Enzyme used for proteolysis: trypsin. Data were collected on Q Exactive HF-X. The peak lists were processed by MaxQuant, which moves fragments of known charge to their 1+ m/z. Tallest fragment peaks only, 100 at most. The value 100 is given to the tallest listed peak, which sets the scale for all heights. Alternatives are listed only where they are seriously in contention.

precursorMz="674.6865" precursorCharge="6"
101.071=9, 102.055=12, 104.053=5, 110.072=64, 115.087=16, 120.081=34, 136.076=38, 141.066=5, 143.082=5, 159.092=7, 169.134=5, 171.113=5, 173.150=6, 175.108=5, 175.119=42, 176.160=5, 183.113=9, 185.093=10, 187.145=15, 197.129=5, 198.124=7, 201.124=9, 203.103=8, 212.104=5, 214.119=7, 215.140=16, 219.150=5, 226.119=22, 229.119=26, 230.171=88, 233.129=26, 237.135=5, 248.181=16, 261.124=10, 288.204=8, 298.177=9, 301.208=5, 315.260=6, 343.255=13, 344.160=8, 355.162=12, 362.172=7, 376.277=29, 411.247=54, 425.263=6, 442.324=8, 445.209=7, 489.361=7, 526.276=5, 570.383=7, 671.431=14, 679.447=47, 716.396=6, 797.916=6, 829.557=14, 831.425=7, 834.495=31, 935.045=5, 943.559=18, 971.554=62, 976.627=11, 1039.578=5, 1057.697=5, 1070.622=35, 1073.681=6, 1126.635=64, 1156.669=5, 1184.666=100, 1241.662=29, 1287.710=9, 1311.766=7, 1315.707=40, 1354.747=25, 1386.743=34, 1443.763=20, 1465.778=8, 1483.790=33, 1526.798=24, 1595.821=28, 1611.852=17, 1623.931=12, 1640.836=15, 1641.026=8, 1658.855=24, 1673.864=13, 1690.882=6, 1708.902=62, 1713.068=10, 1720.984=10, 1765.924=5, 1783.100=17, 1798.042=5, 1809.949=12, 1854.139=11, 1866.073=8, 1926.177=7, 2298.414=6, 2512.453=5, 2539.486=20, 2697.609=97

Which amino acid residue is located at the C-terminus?
Arginine, R.

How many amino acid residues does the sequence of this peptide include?
31 amino acid residues.

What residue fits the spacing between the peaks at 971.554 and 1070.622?
The match is valine (V): gap 99.068, residue mass 99.068.

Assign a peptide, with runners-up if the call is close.
[TMT6plex]-IVQTYHVNMAGTNPYTTITPQEIN[Deamidated]GK[TMT6plex]WDHVR (confidence 0.99)

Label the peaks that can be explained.
* 101.071 = Q immonium
* 102.055 = E immonium
* 104.053 = M immonium
* 110.072 = H immonium
* 136.076 = Y immonium
* 159.092 = W immonium
* 175.108 = TT-CO internal
* 175.119 = y1
* 185.093 = TT-H2O internal
* 187.145 = TI-CO internal
* 197.129 = TI-H2O internal
* 198.124 = PQ-CO internal
* 201.124 = IN[Deamidated]-CO internal
* 203.103 = TT internal
* 212.104 = NP internal
* 214.119 = VN internal
* 215.140 = TI internal
* 226.119 = PQ internal
* 229.119 = IN[Deamidated] internal
* 230.171 = cleaved tag
* 233.129 = PY-CO internal
* 237.135 = HV internal
* 261.124 = PY internal
* 315.260 = a1
* 343.255 = b1
* 344.160 = AGTN internal
* 355.162 = PQE internal
* 362.172 = PYT internal
* 411.247 = y3
* 442.324 = b2
* 526.276 = y4
* 570.383 = b3
* 671.431 = b4
* 716.396 = N[Deamidated]GK[TMT6plex]W internal
* 797.916 = y11-NH3^2
* 834.495 = b5
* 943.559 = a6
* 971.554 = b6
* 1070.622 = b7
* 1126.635 = y7
* 1156.669 = a8
* 1184.666 = b8
* 1241.662 = y8
* 1287.710 = a9
* 1315.707 = b9
* 1354.747 = y9
* 1386.743 = b10
* 1443.763 = b11
* 1465.778 = y10-H2O
* 1483.790 = y10
* 1526.798 = b12-H2O
* 1611.852 = y11
* 1640.836 = b13-H2O
* 1658.855 = b13
* 1690.882 = y12-H2O
* 1708.902 = y12
* 1809.949 = y13

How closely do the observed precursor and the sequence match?
Error in ppm: -0.6 (calculated m/z 674.6869).

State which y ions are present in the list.
y1, y3, y4, y7, y8, y9, y10, y11, y12 and y13.

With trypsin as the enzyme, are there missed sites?
Yes; the enzyme missed 1, after K26.